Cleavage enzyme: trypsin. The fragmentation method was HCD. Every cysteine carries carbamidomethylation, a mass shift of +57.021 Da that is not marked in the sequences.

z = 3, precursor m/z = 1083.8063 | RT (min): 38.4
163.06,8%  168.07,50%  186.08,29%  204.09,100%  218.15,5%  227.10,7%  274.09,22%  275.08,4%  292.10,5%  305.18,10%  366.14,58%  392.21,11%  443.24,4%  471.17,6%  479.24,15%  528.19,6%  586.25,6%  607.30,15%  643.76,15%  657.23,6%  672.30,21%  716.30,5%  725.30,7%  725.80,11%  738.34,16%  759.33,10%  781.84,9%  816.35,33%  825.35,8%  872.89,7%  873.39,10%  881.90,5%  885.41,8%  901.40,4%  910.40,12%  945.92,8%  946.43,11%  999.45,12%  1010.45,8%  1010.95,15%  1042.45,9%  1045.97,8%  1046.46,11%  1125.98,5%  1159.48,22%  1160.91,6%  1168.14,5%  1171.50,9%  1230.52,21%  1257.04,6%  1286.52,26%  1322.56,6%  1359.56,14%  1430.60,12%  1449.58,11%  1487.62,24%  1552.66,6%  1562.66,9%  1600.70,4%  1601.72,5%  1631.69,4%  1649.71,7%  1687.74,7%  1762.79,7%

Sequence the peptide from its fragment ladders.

The 3+ precursor ion, m/z 1083.8063, has neutral mass 3248.397 Da.

The y-ion series, read from the C-terminus, with a start of 19.018 (water plus a proton):
y2 218.15: +199.13 = possibly A + K
y3 305.18: +87.03 = S
y4 392.21: +87.03 = S
y5 479.24: +87.03 = S
y6 607.30: +128.06 = Q
y7 738.34: +131.04 = M
y8 885.41: +147.07 = F
y9 999.45: +114.04 = N
y10 1159.48: +160.03 = C(+57.02)
y11 1230.52: +71.04 = A
y12 1359.56: +129.04 = E
y13 1430.60: +71.04 = A
y14 1487.62: +57.02 = G
y15 1600.70: +113.08 = L/I
y16 1687.74: +87.04 = S
Spacing between the final y ion and MH+: 1561.66 = an open gap

Stepping through the b ions from the N-terminus, beginning from a proton (1.007):
b? 443.24: +442.23 = an open gap
b? 672.30: +229.06 = possibly D + N
b? 759.33: +87.03 = S
b? 816.35: +57.02 = G
b? 1042.45: +226.10 = possibly E + P
b? 1171.50: +129.05 = E
b? 1286.52: +115.02 = D
b? 1449.58: +163.06 = Y
b? 1562.66: +113.08 = L/I
b? 1649.71: +87.05 = S
b? 1762.79: +113.08 = L/I

Sequence with mass gaps: <gap 442.23><gap 229.06>SG<gap 226.10>EDYLSLGAEACNFMQSSS<gap 199.13>. Any L could be I.

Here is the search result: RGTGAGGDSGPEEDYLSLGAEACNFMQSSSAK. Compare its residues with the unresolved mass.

The gap of 442.23 is RGTGA, calculated 442.229.
The gap of 229.06 is GGD, calculated 229.070.
The gap of 226.10 is PE, calculated 226.095.
The gap of 199.13 is AK, calculated 199.132.
Calculated mass 3248.399 Da; observed 3248.397 Da.

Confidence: confident
Fragment annotation:
m/z 218.15: y2
m/z 227.10: int. PE
m/z 275.08: int. CN
m/z 305.18: y3
m/z 392.21: y4
m/z 443.24: b5
m/z 471.17: int. PEED
m/z 479.24: y5
m/z 586.25: b13^2
m/z 607.30: y6
m/z 643.76: b14^2
m/z 672.30: b8
m/z 716.30: b15-H2O^2
m/z 725.30: b15^2
m/z 725.80: b15^2 isotope
m/z 738.34: y7
m/z 759.33: b9
m/z 781.84: b16^2
m/z 816.35: b10
m/z 825.35: b17^2
m/z 872.89: b18-H2O^2
m/z 873.39: b18-NH3^2
m/z 881.90: b18^2
m/z 885.41: y8
m/z 901.40: b19-H2O^2
m/z 910.40: b19^2
m/z 945.92: b20^2
m/z 946.43: b20^2 isotope
m/z 999.45: y9
m/z 1010.45: b21^2
m/z 1010.95: b21^2 isotope
m/z 1042.45: b12
m/z 1045.97: b22^2
m/z 1125.98: b23^2
m/z 1159.48: y10
m/z 1171.50: b13
m/z 1230.52: y11
m/z 1286.52: b14
m/z 1359.56: y12
m/z 1430.60: y13
m/z 1449.58: b15
m/z 1487.62: y14
m/z 1562.66: b16
m/z 1600.70: y15
m/z 1631.69: b17-H2O
m/z 1649.71: b17
m/z 1687.74: y16
m/z 1762.79: b18